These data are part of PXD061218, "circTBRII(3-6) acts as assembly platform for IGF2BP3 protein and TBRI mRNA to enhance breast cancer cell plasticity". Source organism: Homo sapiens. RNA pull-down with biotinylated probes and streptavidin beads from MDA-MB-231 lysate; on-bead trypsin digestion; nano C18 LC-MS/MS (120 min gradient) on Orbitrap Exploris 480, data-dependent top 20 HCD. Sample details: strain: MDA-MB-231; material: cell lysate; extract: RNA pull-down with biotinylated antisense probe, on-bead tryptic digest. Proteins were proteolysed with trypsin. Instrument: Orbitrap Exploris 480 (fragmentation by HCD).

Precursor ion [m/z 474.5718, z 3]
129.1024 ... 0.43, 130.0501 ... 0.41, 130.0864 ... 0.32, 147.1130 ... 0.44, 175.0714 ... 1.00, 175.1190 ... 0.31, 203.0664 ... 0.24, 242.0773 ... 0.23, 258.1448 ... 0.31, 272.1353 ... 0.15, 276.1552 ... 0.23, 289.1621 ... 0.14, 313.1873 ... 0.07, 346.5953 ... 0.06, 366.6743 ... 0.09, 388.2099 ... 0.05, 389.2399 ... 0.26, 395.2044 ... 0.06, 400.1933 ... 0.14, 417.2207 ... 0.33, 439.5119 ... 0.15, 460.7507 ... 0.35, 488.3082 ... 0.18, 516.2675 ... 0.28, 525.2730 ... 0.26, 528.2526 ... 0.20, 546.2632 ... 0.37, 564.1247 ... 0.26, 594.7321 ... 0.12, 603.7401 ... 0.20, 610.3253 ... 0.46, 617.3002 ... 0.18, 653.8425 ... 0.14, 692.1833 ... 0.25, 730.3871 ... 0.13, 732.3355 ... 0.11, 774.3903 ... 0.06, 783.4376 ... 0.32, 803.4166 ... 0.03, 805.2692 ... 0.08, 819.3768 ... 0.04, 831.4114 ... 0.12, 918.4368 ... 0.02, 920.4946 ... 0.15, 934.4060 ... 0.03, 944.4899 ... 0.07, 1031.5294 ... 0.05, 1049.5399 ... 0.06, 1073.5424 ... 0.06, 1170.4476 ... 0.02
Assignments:
| m/z | ion |
|---|---|
| 175.07 | a2 |
| 610.33 | y11++ |
| 147.11 | y1 |
| 129.10 | y1-H2O |
| 460.75 | y8++ |
| 783.44 | y7 |
| 130.09 | y1-NH3 |
| 258.14 | y2-H2O |
| 516.27 | y9-H2O++ |
| 389.24 | y3 |
| 525.27 | y9++ |
| 203.07 | b2 |
| 242.08 | b3-H2O |
| 276.16 | y2 |
| 488.31 | y4 |
| 920.49 | y8 |
| 653.84 | y12++ |
| 313.19 | y5++ |
| 1049.54 | y9 |
| 395.20 | internal SAHV |
| 388.21 | y10+++ |
| 1031.53 | y9-H2O |
| 934.41 | b9 |
Best hit: DSGLEHSAHVLEK
Confidence: 0.99
PTMs: none; Calculated monoisotopic mass: 1420.6947 Da; Intensity explained: 59%; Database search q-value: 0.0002; Protein: Poly [ADP-ribose] polymerase 1 (PARP1, P09874); Protein positions: 536-548; Taxon: Homo sapiens; Stretches of unproven order: S7-A8